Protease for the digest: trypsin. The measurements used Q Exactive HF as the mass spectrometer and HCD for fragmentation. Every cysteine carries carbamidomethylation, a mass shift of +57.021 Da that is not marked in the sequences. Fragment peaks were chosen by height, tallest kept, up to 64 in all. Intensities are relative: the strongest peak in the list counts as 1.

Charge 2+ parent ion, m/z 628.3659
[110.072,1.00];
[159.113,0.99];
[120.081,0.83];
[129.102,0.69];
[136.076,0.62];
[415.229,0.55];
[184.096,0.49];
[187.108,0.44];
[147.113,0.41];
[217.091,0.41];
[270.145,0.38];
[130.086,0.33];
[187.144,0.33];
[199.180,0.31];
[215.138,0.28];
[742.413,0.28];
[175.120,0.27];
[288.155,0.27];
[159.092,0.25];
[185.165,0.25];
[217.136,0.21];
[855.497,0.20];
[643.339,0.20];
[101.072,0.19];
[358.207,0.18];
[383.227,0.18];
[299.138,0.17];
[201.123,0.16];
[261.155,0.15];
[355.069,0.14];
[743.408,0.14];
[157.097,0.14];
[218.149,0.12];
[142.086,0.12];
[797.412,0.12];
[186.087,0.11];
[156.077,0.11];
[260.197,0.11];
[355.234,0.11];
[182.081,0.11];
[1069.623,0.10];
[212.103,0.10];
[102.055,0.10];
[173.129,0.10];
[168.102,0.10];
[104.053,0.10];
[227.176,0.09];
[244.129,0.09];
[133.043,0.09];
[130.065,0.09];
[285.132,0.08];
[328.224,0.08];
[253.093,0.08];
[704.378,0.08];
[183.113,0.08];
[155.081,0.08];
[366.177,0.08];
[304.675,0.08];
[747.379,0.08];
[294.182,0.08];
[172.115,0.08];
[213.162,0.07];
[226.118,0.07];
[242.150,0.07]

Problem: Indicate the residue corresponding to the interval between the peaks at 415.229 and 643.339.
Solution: The spacing comes out at 228.110. That corresponds to lysine (K) with succinylation, residue mass 228.111.

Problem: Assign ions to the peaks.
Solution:
ion	m/z
y1-H2O	129.102
y1-NH3	130.086
y1	147.113
a2	159.113
b2	187.108
y2-NH3	244.129
y2	261.155
b3-H2O	270.145
b3	288.155
internal TLL	328.224
y3	358.207
b4-H2O	383.227
y4	415.229
y5	643.339
y6	742.413
y7	855.497
y9	1069.623

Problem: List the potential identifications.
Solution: SVTLLVK[+100.0160]GPNK
Match probability: 99%

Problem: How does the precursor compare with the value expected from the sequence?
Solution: Compared with the calculated m/z (628.3665), the error amounts to -0.9 ppm.

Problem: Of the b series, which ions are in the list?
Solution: b2 and b3.